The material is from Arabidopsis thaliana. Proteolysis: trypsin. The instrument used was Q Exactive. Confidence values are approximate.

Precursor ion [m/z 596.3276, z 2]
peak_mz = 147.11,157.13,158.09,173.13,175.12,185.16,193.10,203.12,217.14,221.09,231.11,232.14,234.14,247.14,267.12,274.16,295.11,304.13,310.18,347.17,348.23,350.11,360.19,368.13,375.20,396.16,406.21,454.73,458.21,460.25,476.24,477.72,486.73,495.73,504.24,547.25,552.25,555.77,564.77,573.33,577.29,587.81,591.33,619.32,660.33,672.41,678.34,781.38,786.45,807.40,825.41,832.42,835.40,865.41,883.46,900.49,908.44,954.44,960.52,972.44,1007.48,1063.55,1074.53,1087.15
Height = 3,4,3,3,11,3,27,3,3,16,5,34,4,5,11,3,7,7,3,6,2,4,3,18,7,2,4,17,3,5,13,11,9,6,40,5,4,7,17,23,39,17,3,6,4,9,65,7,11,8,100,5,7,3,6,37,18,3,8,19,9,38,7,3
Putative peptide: KYNNVLLDGR 99%
Elemental formula: C52H86N16O16 | Monoisotopic mass: 1190.6408 Da | Explained intensity: 28% | Backbone bonds with an ion: 9 of 9 | Residues whose order the peaks leave open: none
Ion assignments:
175.12 y(1)
232.14 y(2)
347.17 y(3)
460.25 y(4)
573.33 y(5)
672.41 y(6)
786.45 y(7)
900.49 y(8)
1063.55 y(9)
406.21 b(3)
619.32 b(5)
960.52 b(8)
158.09 y(1)-NH3
883.46 y(8)-NH3
274.16 b(2)-H2O
591.33 a(5)
587.81 precursor-NH3 2+